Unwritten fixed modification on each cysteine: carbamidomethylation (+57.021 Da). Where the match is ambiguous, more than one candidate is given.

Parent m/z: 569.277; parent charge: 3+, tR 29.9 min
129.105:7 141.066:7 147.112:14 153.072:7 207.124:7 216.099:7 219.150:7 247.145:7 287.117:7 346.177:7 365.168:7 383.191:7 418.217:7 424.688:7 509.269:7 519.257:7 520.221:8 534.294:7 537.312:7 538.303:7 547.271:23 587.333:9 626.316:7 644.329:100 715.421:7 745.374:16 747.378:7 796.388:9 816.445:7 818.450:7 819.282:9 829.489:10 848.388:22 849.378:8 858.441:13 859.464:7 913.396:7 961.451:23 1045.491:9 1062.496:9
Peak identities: 644.329 y6; 547.271 y5; 961.451 b8; 745.374 y7; 147.112 y1; 858.441 y8; 796.388 y14 2+; 1062.496 b9; 383.191 TPPS internal; 424.688 b7 2+; 626.316 y6-H2O
Candidates:
1) NPPHCLEITPPSSEK: 90%
PTMs: only the fixed ones
Chemical formula: C73H116N20O25S
Monoisotopic mass: 1704.8141 Da
Measured neutral mass: 1704.809 Da

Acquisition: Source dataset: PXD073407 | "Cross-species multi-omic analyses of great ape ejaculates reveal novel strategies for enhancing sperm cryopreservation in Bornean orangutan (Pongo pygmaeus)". The study covers Pan troglodytes and Pongo pygmaeus. Sample conditions: material: sperm cells. The peptides result from digestion with trypsin. Source instrument: Orbitrap Fusion.